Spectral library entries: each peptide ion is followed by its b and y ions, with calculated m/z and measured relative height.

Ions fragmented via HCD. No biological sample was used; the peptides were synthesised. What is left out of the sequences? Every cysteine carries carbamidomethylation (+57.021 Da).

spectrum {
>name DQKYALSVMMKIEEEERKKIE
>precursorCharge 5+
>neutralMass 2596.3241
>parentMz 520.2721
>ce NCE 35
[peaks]
148.060/200 [y1]
244.093/180 [b2]
261.145/120 [y2]
303.648/50 [b5 2+]
337.221/40 [y5 2+]
360.190/20 [b6 2+]
372.188/90 [b3]
389.239/50 [y3]
401.743/180 [y6 2+]
403.706/20 [b7 2+]
466.264/60 [y7 2+]
477.600/130 [y11 3+]
513.263/30 [b13 3+]
521.280/230 [y12 3+]
530.785/80 [y8 2+]
535.251/190 [b4]
564.960/999 [y13 3+]
595.307/190 [y9 2+]
597.983/410 [y14 3+]
606.288/579 [b5]
626.994/949 [y15 3+]
651.849/430 [y10 2+]
664.688/130 [y16 3+]
688.367/30 [y17 3+]
715.896/460 [y11 2+]
719.372/60 [b6]
742.722/20 [y18 3+]
781.416/350 [y12 2+]
802.478/20 [y6]
806.404/30 [b7]
846.937/340 [y13 2+]
896.471/30 [y14 2+]
931.521/20 [y7]
939.987/40 [y15 2+]
1060.563/30 [y8]
1189.606/30 [y9]
}

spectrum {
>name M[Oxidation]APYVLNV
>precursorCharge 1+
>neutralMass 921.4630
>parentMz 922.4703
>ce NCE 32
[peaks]
219.080/526 [b2]
232.129/210 [y2]
316.133/289 [b3]
345.213/105 [y3]
444.282/79 [y4]
479.196/841 [b4]
578.264/999 [b5]
691.348/342 [b6]
704.398/683 [y6]
805.391/53 [b7]
}

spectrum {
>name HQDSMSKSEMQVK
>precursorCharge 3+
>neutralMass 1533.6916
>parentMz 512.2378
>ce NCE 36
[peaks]
147.113/949 [y1]
246.181/460 [y2]
266.125/609 [b2]
374.240/100 [y3]
381.152/380 [b3]
451.195/70 [b8 2+]
468.184/729 [b4]
505.280/420 [y4]
515.717/80 [b9 2+]
599.224/290 [b5]
634.323/130 [y5]
686.256/310 [b6]
721.355/999 [y6]
849.450/210 [y7]
936.482/280 [y8]
}

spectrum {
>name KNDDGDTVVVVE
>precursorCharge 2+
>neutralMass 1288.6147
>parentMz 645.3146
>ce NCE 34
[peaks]
148.060/699 [y1]
247.129/999 [y2]
346.197/80 [y3]
373.651/40 [b7 2+]
423.185/110 [b8 2+]
472.720/120 [b9 2+]
473.199/100 [b4]
522.254/30 [b10 2+]
645.247/90 [b6]
746.295/280 [b7]
845.364/979 [b8]
944.432/949 [b9]
1043.500/380 [b10]
1142.569/40 [b11]
}

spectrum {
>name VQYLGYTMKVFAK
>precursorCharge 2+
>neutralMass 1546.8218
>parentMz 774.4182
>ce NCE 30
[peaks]
147.113/110 [y1]
218.150/100 [y2]
228.134/999 [b2]
365.218/130 [y3]
391.198/460 [b3]
464.287/60 [y4]
504.282/30 [b4]
579.323/90 [y10 2+]
592.382/30 [y5]
660.855/160 [y11 2+]
723.422/30 [y6]
724.884/20 [y12 2+]
824.470/140 [y7]
987.533/110 [y8]
1044.555/509 [y9]
1157.639/260 [y10]
1320.702/340 [y11]
}

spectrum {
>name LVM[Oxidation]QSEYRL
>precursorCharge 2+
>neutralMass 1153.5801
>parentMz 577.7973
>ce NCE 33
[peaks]
132.102/20 [y1]
213.160/400 [b2]
288.203/140 [y2]
360.195/200 [b3]
451.266/350 [y3]
471.721/320 [y7 2+]
488.254/20 [b4]
512.250/20 [b8 2+]
521.255/80 [y8 2+]
580.309/230 [y4]
667.341/889 [y5]
795.400/999 [y6]
942.435/999 [y7]
1041.503/100 [y8]
}

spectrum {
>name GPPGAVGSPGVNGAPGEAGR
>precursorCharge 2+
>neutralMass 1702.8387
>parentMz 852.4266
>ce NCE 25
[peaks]
155.081/180 [b2]
175.119/20 [y1]
232.140/40 [y2]
252.134/40 [b3]
303.178/90 [y3]
309.156/30 [b4]
380.193/250 [b5]
479.261/519 [b6]
489.242/20 [y5]
536.283/160 [b7]
541.273/40 [y12 2+]
586.294/470 [y6]
623.315/400 [b8]
657.331/40 [y7]
662.834/40 [y15 2+]
714.353/80 [y8]
775.390/270 [y18 2+]
823.916/160 [y19 2+]
828.396/180 [y9]
876.457/80 [b11]
927.464/30 [y10]
984.486/80 [y11]
990.500/40 [b12]
1081.538/999 [y12]
1118.559/170 [b14]
1168.571/210 [y13]
1225.592/819 [y14]
1324.660/320 [y15]
1395.698/40 [y16]
1401.676/30 [b17]
1452.719/130 [y17]
1472.713/20 [b18]
1529.734/20 [b19]
1549.772/480 [y18]
}

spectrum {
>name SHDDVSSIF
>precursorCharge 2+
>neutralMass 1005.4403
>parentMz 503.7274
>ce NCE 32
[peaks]
166.086/999 [y1]
225.098/240 [b2]
279.170/90 [y2]
340.125/90 [b3]
366.202/20 [y3]
455.152/380 [b4]
554.221/629 [b5]
641.253/150 [b6]
728.285/350 [b7]
841.369/80 [b8]
}

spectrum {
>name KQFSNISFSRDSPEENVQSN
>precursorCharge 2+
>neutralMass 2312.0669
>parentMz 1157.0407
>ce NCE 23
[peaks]
133.061/20 [y1]
257.161/50 [b2]
348.151/170 [y3]
404.229/80 [b3]
447.220/50 [y4]
491.261/30 [b4]
561.263/90 [y5]
690.305/70 [y6]
718.388/210 [b6]
805.420/70 [b7]
812.392/20 [b14 2+]
876.913/60 [b15 2+]
916.401/200 [y8]
933.935/160 [b16 2+]
952.489/70 [b8]
983.469/839 [b17 2+]
1003.433/350 [y9]
1028.964/50 [y18 2+]
1039.521/40 [b9]
1047.498/999 [b18 2+]
1091.014/759 [b19 2+]
1092.993/260 [y19 2+]
1118.460/40 [y10]
1274.561/30 [y11]
1310.649/210 [b11]
1361.593/40 [y12]
1397.681/70 [b12]
}

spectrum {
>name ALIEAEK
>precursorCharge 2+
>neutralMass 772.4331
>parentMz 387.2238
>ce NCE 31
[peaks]
147.113/330 [y1]
185.128/330 [b2]
276.155/240 [y2]
295.163/30 [y5 2+]
347.193/609 [y3]
427.255/10 [b4]
476.235/519 [y4]
589.319/999 [y5]
702.403/100 [y6]
}

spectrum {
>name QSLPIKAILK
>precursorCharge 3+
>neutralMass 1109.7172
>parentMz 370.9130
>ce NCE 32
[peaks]
147.113/669 [y1]
216.098/40 [b2]
260.197/519 [y2]
286.710/60 [y5 2+]
329.182/60 [b3]
343.252/70 [y6 2+]
373.281/190 [y3]
391.779/999 [y7 2+]
426.235/20 [b4]
444.318/579 [y4]
448.321/30 [y8 2+]
572.413/879 [y5]
685.497/350 [y6]
738.451/10 [b7]
782.550/230 [y7]
}